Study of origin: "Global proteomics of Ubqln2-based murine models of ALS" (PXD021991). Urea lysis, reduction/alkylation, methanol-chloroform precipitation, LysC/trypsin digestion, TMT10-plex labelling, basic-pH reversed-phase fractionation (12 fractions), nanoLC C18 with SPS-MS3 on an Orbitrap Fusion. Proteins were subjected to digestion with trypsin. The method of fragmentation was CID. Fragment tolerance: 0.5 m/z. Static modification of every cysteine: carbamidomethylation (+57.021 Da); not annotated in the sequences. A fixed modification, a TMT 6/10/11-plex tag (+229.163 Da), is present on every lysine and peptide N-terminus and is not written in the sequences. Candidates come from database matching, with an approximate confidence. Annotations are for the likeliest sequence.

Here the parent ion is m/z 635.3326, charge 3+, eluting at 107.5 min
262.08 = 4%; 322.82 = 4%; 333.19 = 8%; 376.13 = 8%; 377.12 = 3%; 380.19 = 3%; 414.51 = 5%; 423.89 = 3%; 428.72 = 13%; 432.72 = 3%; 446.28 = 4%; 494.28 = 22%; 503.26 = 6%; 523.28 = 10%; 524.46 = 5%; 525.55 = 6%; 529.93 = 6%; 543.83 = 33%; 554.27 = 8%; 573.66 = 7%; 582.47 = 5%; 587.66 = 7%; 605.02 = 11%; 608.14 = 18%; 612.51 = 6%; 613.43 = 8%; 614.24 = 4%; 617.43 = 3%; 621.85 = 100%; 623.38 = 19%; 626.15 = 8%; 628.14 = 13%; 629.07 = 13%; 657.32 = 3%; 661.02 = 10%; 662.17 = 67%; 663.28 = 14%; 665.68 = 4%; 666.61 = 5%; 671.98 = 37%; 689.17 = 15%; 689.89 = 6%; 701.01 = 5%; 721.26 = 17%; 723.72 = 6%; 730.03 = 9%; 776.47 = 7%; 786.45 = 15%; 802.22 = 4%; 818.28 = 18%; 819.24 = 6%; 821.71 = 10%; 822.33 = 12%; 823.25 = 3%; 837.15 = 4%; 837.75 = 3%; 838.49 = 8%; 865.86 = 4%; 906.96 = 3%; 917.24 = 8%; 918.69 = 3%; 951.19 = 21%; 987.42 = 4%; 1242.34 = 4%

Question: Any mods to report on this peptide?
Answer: Yes, it is modified: oxidation on M4.

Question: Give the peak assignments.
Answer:
- 262.08: y2 +SR
- 333.19: y3 +A
- 446.28: y4 +L
- 503.26: y5 +G
- 689.17: y7 +GE
- 818.28: y8 +E
- 917.24: y9 +V
- 621.85: y12^2 +PPM
- 662.17: b4
- 428.72: b6^2 +PP
- 987.42: b7 +M
- 494.28: b7^2
- 543.83: b8^2 +V
- 608.14: b9^2 +E
- 730.03: b12^2 +GEG
- 786.45: b13^2 +L
- 822.33: b14^2 +A
- 838.49: b6-18
- 663.28: b4+i
- 819.24: y8+i

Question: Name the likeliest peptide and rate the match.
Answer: LATM[Oxidation]PPMVEGEGLASR (prob. 99%)

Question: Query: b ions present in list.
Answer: b4, b6, b7, b8, b9, b12, b13 and b14.